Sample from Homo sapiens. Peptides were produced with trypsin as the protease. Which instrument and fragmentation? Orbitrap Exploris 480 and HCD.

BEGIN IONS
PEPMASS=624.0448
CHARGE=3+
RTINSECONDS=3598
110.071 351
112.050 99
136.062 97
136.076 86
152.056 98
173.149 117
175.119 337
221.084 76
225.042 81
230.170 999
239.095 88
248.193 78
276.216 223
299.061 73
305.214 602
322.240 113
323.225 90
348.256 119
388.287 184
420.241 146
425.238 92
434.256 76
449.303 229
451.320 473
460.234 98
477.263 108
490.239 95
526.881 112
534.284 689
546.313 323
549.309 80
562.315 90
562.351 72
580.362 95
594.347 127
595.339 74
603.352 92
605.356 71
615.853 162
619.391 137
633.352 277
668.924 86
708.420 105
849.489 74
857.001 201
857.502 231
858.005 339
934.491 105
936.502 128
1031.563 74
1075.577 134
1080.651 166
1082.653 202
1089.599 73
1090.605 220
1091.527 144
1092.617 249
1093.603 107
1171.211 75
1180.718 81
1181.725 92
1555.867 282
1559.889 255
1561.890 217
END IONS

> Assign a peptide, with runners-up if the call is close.
[+304.2071]-GGDVPK[+304.2071]QEK[+304.2071] (prob. 99%)

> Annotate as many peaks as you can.
305.214 (intact tag), 451.320 (y1+), 534.284 (b3+), 562.351 (y2-H2O+), 580.362 (y2+), 605.356 (a4+), 619.391 (y5++), 633.352 (b4+), 668.924 (y6++), 708.420 (y3+)

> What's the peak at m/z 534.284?
It is b3+ at m/z 534.284: the first 3 residues (GGD), charge 1+.

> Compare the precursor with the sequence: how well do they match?
Taking 624.0453 as the calculated m/z, the error equals -0.8 ppm.

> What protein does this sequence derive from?
CapZ-interacting protein (RCSD1, Q6JBY9), residues 358 to 366.